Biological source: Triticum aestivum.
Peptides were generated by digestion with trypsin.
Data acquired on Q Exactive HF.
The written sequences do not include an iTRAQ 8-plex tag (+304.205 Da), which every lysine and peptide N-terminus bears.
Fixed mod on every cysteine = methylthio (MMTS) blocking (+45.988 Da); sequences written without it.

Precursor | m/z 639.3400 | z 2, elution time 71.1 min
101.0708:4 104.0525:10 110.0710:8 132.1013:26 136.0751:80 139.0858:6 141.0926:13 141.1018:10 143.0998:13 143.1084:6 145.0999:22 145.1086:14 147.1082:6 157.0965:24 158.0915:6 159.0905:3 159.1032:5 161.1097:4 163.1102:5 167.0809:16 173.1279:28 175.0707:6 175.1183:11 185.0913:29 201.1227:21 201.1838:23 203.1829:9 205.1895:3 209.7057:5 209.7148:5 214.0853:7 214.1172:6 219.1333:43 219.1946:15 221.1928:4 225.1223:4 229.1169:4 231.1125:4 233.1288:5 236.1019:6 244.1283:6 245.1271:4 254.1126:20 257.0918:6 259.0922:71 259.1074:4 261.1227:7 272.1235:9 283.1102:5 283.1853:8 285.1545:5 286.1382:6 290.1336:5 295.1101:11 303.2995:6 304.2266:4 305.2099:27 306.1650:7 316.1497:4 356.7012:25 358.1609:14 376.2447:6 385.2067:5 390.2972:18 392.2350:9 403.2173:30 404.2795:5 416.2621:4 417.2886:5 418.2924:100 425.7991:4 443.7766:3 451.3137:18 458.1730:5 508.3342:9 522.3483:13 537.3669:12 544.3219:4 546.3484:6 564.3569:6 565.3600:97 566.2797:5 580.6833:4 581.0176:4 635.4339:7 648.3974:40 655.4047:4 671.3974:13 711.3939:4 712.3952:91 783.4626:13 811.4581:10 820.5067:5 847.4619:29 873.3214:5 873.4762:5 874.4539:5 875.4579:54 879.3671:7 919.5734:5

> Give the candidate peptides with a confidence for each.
{"IFM[Oxidation]YPSSI": "almost certain, 99%"}

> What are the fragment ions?
104.0525 (imm(M)); 132.1013 (y1); 136.0751 (imm(Y)); 157.0965 (PS-CO internal); 167.0809 (PS-H2O internal); 175.0707 (SS internal); 185.0913 (PS internal); 201.1227 (y2-H2O); 219.1333 (y2); 233.1288 (YP-CO internal); 254.1126 (PSS-H2O internal); 261.1227 (YP internal); 272.1235 (PSS internal); 295.1101 (FM[Oxidation] internal); 305.2099 (intact tag); 306.1650 (y3); 385.2067 (y4-H2O); 390.2972 (a1); 403.2173 (y4); 418.2924 (b1); 458.1730 (FM[Oxidation]Y internal); 537.3669 (a2); 565.3600 (b2); 566.2797 (y5); 648.3974 (b3-CH4SO); 712.3952 (b3); 811.4581 (b4-CH4SO); 847.4619 (a4); 875.4579 (b4)